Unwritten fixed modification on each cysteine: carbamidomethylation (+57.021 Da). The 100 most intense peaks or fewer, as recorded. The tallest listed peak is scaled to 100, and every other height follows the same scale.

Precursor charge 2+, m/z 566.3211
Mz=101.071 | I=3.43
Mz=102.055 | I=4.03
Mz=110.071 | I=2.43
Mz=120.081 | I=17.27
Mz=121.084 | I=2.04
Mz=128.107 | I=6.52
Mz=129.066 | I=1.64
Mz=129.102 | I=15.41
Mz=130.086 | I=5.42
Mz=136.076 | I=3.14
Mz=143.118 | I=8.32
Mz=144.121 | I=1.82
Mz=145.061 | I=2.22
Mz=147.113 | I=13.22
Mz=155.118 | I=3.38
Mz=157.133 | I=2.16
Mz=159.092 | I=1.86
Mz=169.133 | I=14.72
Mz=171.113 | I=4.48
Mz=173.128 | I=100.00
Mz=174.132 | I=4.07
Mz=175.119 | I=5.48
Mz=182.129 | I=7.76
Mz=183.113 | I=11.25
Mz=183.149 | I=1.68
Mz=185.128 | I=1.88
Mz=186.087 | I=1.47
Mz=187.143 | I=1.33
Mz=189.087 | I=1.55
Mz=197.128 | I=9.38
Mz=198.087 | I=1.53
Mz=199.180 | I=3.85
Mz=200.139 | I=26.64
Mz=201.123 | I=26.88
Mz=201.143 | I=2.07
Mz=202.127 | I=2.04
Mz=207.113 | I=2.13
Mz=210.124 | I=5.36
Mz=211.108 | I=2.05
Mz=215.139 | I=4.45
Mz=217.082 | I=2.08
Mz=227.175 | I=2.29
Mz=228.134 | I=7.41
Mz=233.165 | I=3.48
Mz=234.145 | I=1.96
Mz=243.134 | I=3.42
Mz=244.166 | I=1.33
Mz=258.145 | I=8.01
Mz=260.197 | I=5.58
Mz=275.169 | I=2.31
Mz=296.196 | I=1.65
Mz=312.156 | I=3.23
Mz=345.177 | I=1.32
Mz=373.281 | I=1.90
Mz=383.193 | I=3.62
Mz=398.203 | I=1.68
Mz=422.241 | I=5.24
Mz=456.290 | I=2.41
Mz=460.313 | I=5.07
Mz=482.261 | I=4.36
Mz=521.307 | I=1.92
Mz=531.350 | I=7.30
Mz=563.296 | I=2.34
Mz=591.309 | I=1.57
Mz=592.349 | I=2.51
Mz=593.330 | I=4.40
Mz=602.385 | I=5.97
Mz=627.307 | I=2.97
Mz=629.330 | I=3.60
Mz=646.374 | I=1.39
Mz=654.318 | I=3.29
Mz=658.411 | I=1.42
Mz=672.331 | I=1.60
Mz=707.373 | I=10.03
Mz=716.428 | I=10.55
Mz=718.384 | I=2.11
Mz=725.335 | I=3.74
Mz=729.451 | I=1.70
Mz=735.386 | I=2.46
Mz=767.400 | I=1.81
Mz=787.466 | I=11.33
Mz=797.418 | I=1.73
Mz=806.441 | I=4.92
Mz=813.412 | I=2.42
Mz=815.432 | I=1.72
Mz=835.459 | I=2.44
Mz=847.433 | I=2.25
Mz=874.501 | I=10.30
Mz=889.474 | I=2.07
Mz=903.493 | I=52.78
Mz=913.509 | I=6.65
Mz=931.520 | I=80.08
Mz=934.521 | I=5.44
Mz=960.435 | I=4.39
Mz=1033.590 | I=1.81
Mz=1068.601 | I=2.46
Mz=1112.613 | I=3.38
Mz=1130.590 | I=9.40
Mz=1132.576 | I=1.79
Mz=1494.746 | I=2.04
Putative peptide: SLGSANAASLLK
Confidence: near certain, 99%
Precursor error: -1.7 ppm; Cleavages seen: 10 of 11; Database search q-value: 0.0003; Measured neutral mass: 1130.628 Da; Stretches of unproven order: S1-L2
Fragment assignments: 173.128 [a2]; 931.520 [y10]; 201.123 [b2]; 129.102 [y1-H2O]; 147.113 [y1]; 787.466 [y8]; 183.113 [b2-H2O]; 716.428 [y7]; 874.501 [y9]; 143.118 [internal LG-CO]; 258.145 [b3]; 531.350 [y5]; 913.509 [y10-H2O]; 602.385 [y6]; 260.197 [y2]; 130.086 [y1-NH3]; 460.313 [y4]; 171.113 [internal LG]; 174.132 [a2 M+1]; 199.180 [internal LL-CO]; 654.318 [b8-H2O]; 227.175 [internal LL]; 145.061 [internal GS]; 202.127 [b2 M+1]; 373.281 [y3]; 144.121 [internal LG-CO M+1]; 398.203 [b5-H2O]; 672.331 [b8]; 186.087 [internal AN]; 345.177 [b4]

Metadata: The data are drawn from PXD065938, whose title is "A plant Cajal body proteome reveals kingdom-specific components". Organism of origin: Nicotiana benthamiana. Experimental condition: material: leaf nuclear fractions and isolated Cajal bodies; extract: fluorescence-activated sorted nuclei and particles, crosslink reversed; method: label-free, Orbitrap Exploris 480, top20 HCD; pooled peak list. Proteins were digested with trypsin. Multiply charged fragments may be listed at their singly charged m/z, since the data were charge-deconvoluted.